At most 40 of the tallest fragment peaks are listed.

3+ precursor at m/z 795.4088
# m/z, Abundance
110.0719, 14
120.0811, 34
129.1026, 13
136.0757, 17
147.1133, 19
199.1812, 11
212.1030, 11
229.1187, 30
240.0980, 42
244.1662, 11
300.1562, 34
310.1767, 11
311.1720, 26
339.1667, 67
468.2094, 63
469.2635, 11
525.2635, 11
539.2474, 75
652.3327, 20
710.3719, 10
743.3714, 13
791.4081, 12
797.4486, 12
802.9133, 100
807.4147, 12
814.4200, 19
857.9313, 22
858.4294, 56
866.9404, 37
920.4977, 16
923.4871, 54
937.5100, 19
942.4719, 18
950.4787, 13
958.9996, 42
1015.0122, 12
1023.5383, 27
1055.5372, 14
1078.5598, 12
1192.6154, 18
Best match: [-17.0265]-QQVEALQGQVQHLQAAFSQYK
Estimated confidence: confident
Next best: none in contention
PTMs: cyclisation to pyroglutamate on the N-terminus
Molecular formula: C106H162N30O33
Intensity explained: 89%
From protein: Pulmonary surfactant-associated protein D (SFTPD, P35247)
Protein positions: 229-249
Taxon: Homo sapiens
Precursor neutral mass: 2383.205 Da
Order not shown by the fragments: Q1-Q2, G8-Q9, V10-Q11, A16-F17, S18-Q19
Marked peaks: 147.11 is y1, 310.18 is y2, 525.26 is y4, 743.37 is y6, 814.42 is y7, 942.47 is y8, 1055.54 is y9, 710.37 is y12++, 802.91 is y14++, 866.94 is y15++, 923.49 is y16++, 959.00 is y17++, 1023.54 is y18++, 240.10 is b2, 339.17 is b3, 468.21 is b4, 539.25 is b5, 652.33 is b6, 1192.62 is b11, 129.10 is y1-H2O, 857.93 is y15-H2O++, 858.43 is y15-NH3++, 950.48 is y17-NH3++, 1015.01 is y18-NH3++, 212.10 is a2, 311.17 is a3, 229.12 is internal VE, 300.16 is internal VEA, 110.07 is immonium H, 120.08 is immonium F, 136.08 is immonium Y

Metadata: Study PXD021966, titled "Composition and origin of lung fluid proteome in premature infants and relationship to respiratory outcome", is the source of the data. Derived from Homo sapiens. Sample details: material: tracheal aspirate; clinical group: intubated premature infant with lung injury. Peptides were generated by digestion with trypsin. Fragment spectra were generated by HCD and measured on Q Exactive.